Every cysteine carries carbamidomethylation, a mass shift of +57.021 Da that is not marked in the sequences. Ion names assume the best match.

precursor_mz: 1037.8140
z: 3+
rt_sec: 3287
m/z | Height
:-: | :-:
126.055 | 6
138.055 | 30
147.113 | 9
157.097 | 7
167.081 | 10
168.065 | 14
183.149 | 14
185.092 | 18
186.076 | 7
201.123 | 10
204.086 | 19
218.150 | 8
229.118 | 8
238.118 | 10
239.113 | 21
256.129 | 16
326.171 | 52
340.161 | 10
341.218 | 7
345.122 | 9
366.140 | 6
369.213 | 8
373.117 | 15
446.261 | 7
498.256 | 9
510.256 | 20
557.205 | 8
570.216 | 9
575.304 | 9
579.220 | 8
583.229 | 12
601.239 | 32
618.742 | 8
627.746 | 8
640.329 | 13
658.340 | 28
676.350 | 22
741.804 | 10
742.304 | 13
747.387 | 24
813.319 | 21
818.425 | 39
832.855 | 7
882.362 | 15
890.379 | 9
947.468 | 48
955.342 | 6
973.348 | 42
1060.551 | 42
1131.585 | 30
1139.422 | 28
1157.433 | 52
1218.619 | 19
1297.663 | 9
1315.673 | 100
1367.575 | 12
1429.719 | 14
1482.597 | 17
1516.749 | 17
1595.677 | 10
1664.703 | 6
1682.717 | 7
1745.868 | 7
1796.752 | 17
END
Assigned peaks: 147.113 (y1+ +K); 218.150 (y2+ +A); 446.261 (y4+ +S[Formyl]L); 575.304 (y5+ +E); 676.350 (y6+ +T); 747.387 (y7+ +A); 818.425 (y8+ +A); 947.468 (y9+ +E); 1060.551 (y10+ +L); 1131.585 (y11+ +A); 1218.619 (y12+ +S); 1315.673 (y13+ +P); 658.340 (y13++); 1429.719 (y14+ +N); 1516.749 (y15+ +S); 239.113 (b2+ +TH); 340.161 (b3+ +T); 601.239 (b5+ +TC); 813.319 (b7+ +PD); 973.348 (b8+ +C); 1157.433 (b10+ +PS); 579.220 (b10++); 627.746 (b11++ +P); 1367.575 (b12+ +I); 1482.597 (b13+ +D); 741.804 (b13++); 1595.677 (b14+ +L); 1682.717 (b15+ +S); 1796.752 (b16+ +N); 201.123 (y2-NH3+); 1297.663 (y13-H2O+); 583.229 (b5-H2O+); 955.342 (b8-H2O+); 1139.422 (b10-H2O+); 570.216 (b10-H2O++); 618.742 (b11-H2O++); 1664.703 (b15-H2O+); 832.855 (b15-H2O++); 157.097 (int PS-CO); 167.081 (int PS-H2O); 185.092 (int PS); 229.118 (int ID); 238.118 (int PSA-H2O); 256.129 (int PSA); 326.171 (int PID); 345.122 (int CPS); 369.213 (int PSAL); 373.117 (int CPD); 498.256 (int PSALE); 510.256 (int PSPID); 557.205 (int PDCPS); 640.329 (int PIDLSN); 742.304 (b13++ iso1)
First choice: THTTCPDCPSPIDLSNPSALEAATES[Formyl]LAK [fairly high, 85%]
Theoretical neutral mass: 3110.4172 Da | Precursor error: +0.9 ppm | Neutral mass: 3110.420 Da | Order not shown by the fragments: T1-H2, T4-C5, P6-D7, P9-S10, S26-L27

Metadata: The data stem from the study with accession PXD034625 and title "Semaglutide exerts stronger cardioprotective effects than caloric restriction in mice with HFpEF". The sample originates from Mus musculus. The sample: material: blood plasma. The peptides result from digestion with trypsin. Frag. method: HCD.